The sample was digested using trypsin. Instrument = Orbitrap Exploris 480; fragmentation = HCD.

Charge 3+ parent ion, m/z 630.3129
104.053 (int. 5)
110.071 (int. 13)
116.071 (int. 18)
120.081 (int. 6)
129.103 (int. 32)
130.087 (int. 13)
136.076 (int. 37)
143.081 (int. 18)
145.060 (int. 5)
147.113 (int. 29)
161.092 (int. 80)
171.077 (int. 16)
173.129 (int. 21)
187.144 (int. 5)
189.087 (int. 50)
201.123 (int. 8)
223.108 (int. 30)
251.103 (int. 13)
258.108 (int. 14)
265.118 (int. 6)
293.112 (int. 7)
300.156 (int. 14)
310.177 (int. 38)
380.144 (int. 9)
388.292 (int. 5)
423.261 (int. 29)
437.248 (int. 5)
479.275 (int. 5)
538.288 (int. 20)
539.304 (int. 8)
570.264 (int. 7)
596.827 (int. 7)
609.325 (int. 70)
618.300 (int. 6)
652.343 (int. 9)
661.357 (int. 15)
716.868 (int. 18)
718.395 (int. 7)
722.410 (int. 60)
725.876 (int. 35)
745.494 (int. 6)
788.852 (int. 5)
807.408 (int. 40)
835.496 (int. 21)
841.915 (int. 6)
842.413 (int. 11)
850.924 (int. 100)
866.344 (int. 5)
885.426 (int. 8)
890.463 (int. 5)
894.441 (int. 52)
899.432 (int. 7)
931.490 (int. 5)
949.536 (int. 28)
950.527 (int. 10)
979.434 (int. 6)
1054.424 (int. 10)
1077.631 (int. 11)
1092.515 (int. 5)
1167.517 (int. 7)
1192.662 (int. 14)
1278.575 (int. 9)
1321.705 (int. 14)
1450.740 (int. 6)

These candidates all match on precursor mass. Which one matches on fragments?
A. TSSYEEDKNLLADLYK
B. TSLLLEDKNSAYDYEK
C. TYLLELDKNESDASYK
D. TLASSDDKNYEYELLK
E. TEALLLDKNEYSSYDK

A, that is, TSSYEEDKNLLADLYK. Totals of matched b and y ions: 19 for A, 4 for B, 4 for C, 3 for D and 2 for E.

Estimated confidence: secure
Assigned peaks:
  147.11 y1
  310.18 y2
  423.26 y3
  538.29 y4
  609.33 y5
  722.41 y6
  835.50 y7
  949.54 y8
  1077.63 y9
  1192.66 y10
  1321.71 y11
  661.36 y11(2+)
  1450.74 y12
  725.88 y12(2+)
  807.41 y13(2+)
  850.92 y14(2+)
  894.44 y15(2+)
  189.09 b2
  1167.52 b10
  129.10 y1-H2O
  130.09 y1-NH3
  652.34 y11-H2O(2+)
  716.87 y12-H2O(2+)
  841.92 y14-H2O(2+)
  842.41 y14-NH3(2+)
  171.08 b2-H2O
  258.11 b3-H2O
  161.09 a2
  223.11 int SY-CO
  251.10 int SY
  265.12 int YE-CO
  293.11 int YE
  300.16 int LAD
  380.14 int SYE
  136.08 immonium Y